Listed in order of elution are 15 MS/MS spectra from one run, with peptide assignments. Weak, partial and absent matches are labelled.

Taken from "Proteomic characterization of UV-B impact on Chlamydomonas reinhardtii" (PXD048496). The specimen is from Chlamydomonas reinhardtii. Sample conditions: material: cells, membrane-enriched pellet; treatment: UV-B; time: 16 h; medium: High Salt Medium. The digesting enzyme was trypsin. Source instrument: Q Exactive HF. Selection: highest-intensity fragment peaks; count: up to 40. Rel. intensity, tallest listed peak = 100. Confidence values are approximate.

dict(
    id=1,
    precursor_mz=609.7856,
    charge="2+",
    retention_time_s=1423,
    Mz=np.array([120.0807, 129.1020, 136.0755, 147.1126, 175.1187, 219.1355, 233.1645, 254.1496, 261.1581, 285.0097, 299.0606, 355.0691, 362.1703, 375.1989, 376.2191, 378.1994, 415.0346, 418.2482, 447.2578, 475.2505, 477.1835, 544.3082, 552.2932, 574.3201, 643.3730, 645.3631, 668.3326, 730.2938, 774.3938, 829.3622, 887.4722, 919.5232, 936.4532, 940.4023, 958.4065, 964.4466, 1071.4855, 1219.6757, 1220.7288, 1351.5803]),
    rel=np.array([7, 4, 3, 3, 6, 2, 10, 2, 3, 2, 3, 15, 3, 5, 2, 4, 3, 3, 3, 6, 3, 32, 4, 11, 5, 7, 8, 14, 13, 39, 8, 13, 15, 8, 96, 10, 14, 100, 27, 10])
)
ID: FLEVD[Dehydrated]EEAER
Confidence: 60%
Other possibilities: FLEVDE[Dehydrated]EAER (15%); FLEVDEE[Dehydrated]AER (15%)
Neutral mass: 1217.557 Da
Assignments (first sequence): Imm-F 120.08 | y1 175.12 | a2 233.16 | b2 261.16 | y3 375.20 | y6 730.29 | y7 829.36 | y8-18 940.40 | y8 958.41 | y9 1071.49

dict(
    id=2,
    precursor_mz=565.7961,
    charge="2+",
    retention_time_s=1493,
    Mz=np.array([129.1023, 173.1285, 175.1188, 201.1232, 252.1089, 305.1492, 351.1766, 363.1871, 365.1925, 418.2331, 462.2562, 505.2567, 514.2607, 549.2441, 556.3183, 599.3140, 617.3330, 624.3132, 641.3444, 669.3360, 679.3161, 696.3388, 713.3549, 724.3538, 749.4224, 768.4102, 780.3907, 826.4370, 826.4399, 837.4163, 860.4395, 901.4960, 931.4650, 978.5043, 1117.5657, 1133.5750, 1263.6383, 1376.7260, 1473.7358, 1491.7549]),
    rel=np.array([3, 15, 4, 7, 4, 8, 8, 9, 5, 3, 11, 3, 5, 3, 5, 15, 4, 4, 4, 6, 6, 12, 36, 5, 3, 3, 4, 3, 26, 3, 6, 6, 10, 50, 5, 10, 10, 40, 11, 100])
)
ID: [Formyl]-YLINHVSEK
Confidence: 85%
Modified residues: formylation on the N-terminus; Neutral mass: 1129.578 Da
Assignments: y1-18 129.10 | b2 305.15 | int. NHV 351.18 | y3 363.19 | int. INH 365.19 | b3 418.23 | y4 462.26 | b4-18 514.26 | y5 599.31 | a5 641.34 | b5 669.34 | y6 713.35 | b6 768.41 | y7 826.44 | b7-18 837.42

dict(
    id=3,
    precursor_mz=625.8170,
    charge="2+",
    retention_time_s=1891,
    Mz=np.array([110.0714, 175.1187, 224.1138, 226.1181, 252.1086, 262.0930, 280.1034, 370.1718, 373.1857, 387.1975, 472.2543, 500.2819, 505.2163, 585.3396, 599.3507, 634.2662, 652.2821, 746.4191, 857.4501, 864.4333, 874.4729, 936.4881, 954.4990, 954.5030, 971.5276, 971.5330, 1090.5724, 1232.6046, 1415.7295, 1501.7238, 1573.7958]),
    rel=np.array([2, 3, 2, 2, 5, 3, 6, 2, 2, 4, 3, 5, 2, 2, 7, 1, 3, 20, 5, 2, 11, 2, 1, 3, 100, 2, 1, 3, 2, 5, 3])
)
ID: [Formyl]-NHPQFVLPDR
Confidence: 90%
Modified residues: formylation on the N-terminus; Neutral mass: 1249.619 Da
Assignments: Imm-H 110.07 | y1 175.12 | a2 252.11 | b2-18 262.09 | b2 280.10 | y3-17 370.17 | int. PQF 373.19 | y3 387.20 | int. PQFV 472.25 | y4 500.28 | b4 505.22 | int. PQFVL 585.34 | y5 599.35 | b5-18 634.27 | b5 652.28 | y6 746.42 | y7-17 857.45 | b7 864.43 | y7 874.47 | y8-17 954.50 | y8 971.53 | y9-18 1090.57

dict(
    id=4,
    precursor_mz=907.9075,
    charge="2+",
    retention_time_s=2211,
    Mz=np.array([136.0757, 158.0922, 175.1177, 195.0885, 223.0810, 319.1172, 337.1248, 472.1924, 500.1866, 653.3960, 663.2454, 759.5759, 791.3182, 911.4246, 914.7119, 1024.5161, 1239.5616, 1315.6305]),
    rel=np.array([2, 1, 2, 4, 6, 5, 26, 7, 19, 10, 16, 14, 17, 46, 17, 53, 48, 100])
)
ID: [Formyl]-GHNYYQIEFTASNSR
Confidence: 85%
Modified residues: formylation on the N-terminus; Neutral mass: 1813.800 Da
Assignments: Imm-Y 136.08 | y1-17 158.09 | y1 175.12 | a2 195.09 | b2 223.08 | b3-18 319.12 | b3 337.12 | a4 472.19 | b4 500.19 | b5 663.25 | b6 791.32 | y8 911.42 | y9 1024.52 | y11 1315.63

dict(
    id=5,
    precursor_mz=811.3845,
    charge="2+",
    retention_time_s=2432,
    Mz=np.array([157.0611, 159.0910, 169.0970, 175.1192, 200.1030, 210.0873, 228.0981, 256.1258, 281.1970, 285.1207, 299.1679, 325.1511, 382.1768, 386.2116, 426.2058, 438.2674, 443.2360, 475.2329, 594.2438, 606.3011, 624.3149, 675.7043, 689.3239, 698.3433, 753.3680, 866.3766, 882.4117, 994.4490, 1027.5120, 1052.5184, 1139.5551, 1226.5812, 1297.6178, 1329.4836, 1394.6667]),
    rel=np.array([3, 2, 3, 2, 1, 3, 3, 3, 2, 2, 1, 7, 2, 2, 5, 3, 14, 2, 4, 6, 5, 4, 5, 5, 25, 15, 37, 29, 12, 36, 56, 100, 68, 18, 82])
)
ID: [Formyl]-QAPASSGIEFYGPNR
Confidence: 85%
Modified residues: formylation on the N-terminus; Neutral mass: 1620.754 Da
Assignments: b1 157.06 | int. AP 169.10 | y1 175.12 | a2 200.10 | b2-18 210.09 | b2 228.10 | b3 325.15 | y3 386.21 | y4-17 426.21 | y4 443.24 | y5 606.30 | y13-17^2+ 689.32 | y6 753.37 | y7 882.41 | y9 1052.52 | y10 1139.56 | y11 1226.58 | y12 1297.62 | y13 1394.67

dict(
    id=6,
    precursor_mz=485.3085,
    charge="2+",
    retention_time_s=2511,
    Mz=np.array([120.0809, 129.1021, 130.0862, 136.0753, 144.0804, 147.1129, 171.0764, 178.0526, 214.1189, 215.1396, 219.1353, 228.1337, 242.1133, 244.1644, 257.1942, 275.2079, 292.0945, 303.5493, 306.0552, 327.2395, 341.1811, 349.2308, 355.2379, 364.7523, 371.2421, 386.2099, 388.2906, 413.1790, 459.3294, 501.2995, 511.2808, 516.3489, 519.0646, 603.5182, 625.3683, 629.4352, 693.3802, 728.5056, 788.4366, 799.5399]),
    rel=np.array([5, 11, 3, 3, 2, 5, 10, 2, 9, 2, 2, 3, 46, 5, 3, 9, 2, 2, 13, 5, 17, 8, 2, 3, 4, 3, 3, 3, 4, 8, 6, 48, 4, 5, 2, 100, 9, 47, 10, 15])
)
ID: [Formyl]-AAAVLGAIKK
Confidence: 90%
Modified residues: formylation on the N-terminus; Neutral mass: 968.602 Da
Assignments: y1-18 129.10 | y1-17 130.09 | y1 147.11 | b2 171.08 | a3 214.12 | b3 242.11 | y2 275.21 | b4 341.18 | y7^2+ 364.75 | y3 388.29 | y4 459.33 | y5 516.35 | y6 629.44 | y7 728.51 | y8 799.54

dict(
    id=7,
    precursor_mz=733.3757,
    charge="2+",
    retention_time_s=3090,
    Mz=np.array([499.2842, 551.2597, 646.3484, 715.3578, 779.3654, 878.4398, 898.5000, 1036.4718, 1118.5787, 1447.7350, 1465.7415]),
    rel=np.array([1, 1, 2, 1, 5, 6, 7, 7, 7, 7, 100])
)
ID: [Formyl]-YRGYPIEELAAR
Confidence: 35%
Neutral mass: 1464.737 Da
Assignments: y8 898.50 | b8 1036.47 | y10 1118.58 | precursor 1465.74

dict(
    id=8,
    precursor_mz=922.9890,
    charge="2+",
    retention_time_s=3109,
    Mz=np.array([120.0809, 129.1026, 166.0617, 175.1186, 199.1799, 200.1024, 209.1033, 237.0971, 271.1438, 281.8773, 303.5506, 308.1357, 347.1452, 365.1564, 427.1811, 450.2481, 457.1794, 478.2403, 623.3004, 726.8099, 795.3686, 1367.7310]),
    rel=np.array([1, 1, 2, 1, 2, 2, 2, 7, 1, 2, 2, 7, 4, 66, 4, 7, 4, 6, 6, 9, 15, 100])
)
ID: [Formyl]-HAAGIPAEEPVTVVELGK
Confidence: 40%
Neutral mass: 1843.963 Da
Assignments: y1-18 129.10 | b1 166.06 | int. AAG 200.10 | a2 209.10 | b2 237.10 | b3 308.14 | b4-18 347.15 | b4 365.16 | int. PAEE 427.18 | a5 450.25 | b5 478.24 | int. PAEEPV 623.30 | y13 1367.73

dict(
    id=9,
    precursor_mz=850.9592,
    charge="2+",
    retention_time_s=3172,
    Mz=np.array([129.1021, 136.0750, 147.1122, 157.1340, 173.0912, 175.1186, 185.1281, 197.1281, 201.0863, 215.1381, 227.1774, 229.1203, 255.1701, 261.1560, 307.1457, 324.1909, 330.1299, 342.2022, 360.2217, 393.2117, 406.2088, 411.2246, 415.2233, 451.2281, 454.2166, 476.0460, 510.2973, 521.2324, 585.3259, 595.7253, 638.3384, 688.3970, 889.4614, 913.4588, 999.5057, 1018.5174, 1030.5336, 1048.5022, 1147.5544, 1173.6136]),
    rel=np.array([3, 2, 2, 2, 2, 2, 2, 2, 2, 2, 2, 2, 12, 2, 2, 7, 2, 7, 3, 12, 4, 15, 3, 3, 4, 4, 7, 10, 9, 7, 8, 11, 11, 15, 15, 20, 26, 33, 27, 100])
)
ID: [Formyl]-ILSSVGVEAEAEKVNK
Confidence: 90%
Modified residues: formylation on the N-terminus; Neutral mass: 1699.904 Da
Assignments: y1-18 129.10 | y1 147.11 | int. EA-28 173.09 | int. EA 201.09 | a2 227.18 | int. VE 229.12 | b2 255.17 | y2 261.16 | b3-18 324.19 | int. EAE 330.13 | b3 342.20 | y3 360.22 | b4-18 411.22 | b5-18 510.30 | b6 585.33 | y6 688.40 | y9-18 999.51 | y11 1173.61

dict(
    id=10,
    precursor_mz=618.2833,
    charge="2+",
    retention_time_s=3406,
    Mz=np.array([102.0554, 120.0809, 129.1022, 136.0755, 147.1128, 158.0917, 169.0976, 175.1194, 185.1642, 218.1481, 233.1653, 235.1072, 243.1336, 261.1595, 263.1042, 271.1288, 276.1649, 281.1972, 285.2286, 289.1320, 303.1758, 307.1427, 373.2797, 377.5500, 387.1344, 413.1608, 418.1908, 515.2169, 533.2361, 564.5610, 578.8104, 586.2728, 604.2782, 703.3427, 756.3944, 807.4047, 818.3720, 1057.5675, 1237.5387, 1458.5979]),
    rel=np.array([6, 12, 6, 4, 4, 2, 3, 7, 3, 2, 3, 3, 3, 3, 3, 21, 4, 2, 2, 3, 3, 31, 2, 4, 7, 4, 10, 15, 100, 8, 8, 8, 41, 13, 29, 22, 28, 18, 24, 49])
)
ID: [Formyl]-LEFDVAPEC[Carbamidomethyl]K
Confidence: 90%
Modified residues: formylation on the N-terminus and carbamidomethylation on C9; Neutral mass: 1234.552 Da
Assignments: Imm-E 102.06 | Imm-F 120.08 | y1-18 129.10 | y1 147.11 | int. AP 169.10 | int. FD-28 235.11 | a2 243.13 | int. FD 263.10 | b2 271.13 | y2-18 289.13 | y2 307.14 | int. PEC[Carbamidomethyl] 387.13 | b3 418.19 | b4-18 515.22 | y4 533.24 | y5-18 586.27 | y5 604.28 | b6 703.34 | y7 818.37

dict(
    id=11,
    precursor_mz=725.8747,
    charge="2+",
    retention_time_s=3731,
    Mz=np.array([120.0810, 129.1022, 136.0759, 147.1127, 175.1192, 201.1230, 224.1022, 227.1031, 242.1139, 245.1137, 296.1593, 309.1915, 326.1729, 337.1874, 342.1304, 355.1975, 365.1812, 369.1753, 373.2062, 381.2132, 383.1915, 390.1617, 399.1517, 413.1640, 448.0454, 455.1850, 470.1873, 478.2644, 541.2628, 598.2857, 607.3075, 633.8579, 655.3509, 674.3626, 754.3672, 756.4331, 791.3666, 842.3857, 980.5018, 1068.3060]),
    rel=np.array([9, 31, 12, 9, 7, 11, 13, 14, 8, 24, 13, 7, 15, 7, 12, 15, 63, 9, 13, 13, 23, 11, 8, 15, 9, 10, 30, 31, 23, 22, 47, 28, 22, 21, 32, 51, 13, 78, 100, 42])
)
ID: [Formyl]-IPGSILGPEDAKPE
Confidence: 40%
Neutral mass: 1449.735 Da
Assignments: int. PGS-18 224.10 | y2-18 227.10 | int. PGS 242.11 | y2 245.11 | b3 296.16 | int. PED 342.13 | y3-18 355.20 | b4-18 365.18 | y3 373.21 | b4 383.19 | int. GPED 399.15 | int. PEDA 413.16 | b5-18 478.26 | y5-18 541.26 | y8 842.39

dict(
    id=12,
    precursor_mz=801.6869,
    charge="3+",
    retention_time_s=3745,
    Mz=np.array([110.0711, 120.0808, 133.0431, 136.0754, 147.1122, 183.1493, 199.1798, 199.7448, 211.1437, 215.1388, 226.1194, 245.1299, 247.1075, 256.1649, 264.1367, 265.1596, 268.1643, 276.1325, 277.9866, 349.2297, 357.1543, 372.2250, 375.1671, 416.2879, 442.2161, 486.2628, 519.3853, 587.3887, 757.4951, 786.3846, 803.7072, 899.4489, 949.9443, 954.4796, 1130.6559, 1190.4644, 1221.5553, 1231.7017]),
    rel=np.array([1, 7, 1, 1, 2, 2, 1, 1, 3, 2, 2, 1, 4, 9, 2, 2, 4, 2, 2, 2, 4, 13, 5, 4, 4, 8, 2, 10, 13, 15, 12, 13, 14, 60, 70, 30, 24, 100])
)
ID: [Formyl]-AFQFTDEHGEVC[Carbamidomethyl]PANWNPGAK
Confidence: 35%
Neutral mass: 2402.039 Da
Assignments: Imm-H 110.07 | Imm-F 120.08 | Imm-C(cam) 133.04 | y1 147.11 | int. PGA 226.12 | b2 247.11 | b3-18 357.15 | y4 372.23 | b3 375.17 | y5 486.26 | y7 786.38 | y9 954.48 | b10 1190.46

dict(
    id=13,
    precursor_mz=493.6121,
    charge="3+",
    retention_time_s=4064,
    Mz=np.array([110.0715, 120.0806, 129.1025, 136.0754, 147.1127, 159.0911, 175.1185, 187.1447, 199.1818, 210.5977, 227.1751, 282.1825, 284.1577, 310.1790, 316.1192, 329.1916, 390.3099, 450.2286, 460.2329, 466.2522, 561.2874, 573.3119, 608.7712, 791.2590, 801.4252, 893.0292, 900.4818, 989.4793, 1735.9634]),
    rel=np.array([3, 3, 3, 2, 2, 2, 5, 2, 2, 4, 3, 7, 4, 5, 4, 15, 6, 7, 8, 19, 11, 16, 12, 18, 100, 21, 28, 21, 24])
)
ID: [Formyl]-RQFIIDVLHPGR
Confidence: 85%
Modified residues: formylation on the N-terminus; Neutral mass: 1477.814 Da
Assignments: Imm-H 110.07 | Imm-F 120.08 | y1 175.12 | int. II-28 199.18 | int. II 227.18 | y3 329.19 | b3 460.23 | y4 466.25 | b4 573.31 | b6 801.43 | b7 900.48

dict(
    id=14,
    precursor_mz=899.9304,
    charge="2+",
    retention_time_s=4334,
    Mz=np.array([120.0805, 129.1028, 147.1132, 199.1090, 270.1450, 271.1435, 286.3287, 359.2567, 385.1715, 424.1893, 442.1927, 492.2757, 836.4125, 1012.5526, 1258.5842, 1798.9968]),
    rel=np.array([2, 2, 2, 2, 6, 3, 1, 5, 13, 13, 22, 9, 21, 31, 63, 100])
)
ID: [Formyl]-IQDGVFDVSNESYGIK
Confidence: 40%
Neutral mass: 1797.846 Da
Assignments: Imm-F 120.08 | y1-18 129.10 | y1 147.11 | b2 270.15 | b3 385.17 | b4 442.19 | y11 1258.58

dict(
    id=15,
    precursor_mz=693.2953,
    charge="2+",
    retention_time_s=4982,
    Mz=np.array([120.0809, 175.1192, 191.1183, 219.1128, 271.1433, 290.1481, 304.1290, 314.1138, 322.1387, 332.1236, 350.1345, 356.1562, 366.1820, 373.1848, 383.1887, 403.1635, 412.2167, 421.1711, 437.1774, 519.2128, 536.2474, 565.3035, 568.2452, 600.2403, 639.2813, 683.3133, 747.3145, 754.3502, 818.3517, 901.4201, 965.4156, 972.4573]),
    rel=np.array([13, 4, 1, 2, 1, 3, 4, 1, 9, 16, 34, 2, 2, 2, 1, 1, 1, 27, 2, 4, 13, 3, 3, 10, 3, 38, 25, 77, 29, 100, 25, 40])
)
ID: [Formyl]-SSFAFAFYM[Oxidation]DR
Confidence: 85%
Modified residues: formylation on the N-terminus and oxidation on M9; Neutral mass: 1384.576 Da
Assignments: Imm-F 120.08 | y1 175.12 | int. FA-28 191.12 | int. FA 219.11 | y2 290.15 | a3 322.14 | b3-18 332.12 | b3 350.13 | int. FAF 366.18 | y3-64 373.18 | b4-18 403.16 | b4 421.17 | y3 437.18 | y4-64 536.25 | b5 568.25 | y4 600.24 | b6 639.28 | y5-64 683.31 | y5 747.31 | y6-64 754.35 | y6 818.35 | y7-64 901.42 | y7 965.42 | y8-64 972.46